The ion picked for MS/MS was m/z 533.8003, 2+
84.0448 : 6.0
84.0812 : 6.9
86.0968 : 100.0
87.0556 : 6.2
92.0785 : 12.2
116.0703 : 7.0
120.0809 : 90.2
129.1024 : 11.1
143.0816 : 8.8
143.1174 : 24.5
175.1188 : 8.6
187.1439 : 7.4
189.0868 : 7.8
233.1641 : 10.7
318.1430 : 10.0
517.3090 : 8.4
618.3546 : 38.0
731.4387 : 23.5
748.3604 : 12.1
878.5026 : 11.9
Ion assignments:
  86.0968 immonium L/I
  120.0809 immonium F
  618.3546 y6
  731.4387 y7
  878.5026 y8
  318.1430 b3-18
  175.1188 y1
  517.3090 y5
  189.0868 b2
Suggested sequence: STFLTALASR 99%
Molecular formula: C47H79N13O15; Calculated monoisotopic mass: 1065.5819 Da; Share of listed intensity explained: 73%; Bond coverage: 5 of 9; Residues the ladder does not order: S1-T2, A6-S9

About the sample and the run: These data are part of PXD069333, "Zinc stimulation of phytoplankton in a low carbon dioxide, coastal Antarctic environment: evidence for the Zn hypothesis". Experimental condition: organism: marine phytoplankton community (marine metagenome); material: seawater particulate biomass on GFF filter; setting: coastal Antarctic surface ocean, shipboard incubation; treatment: iron. The digesting enzyme was trypsin. The peptides were measured on Orbitrap Fusion.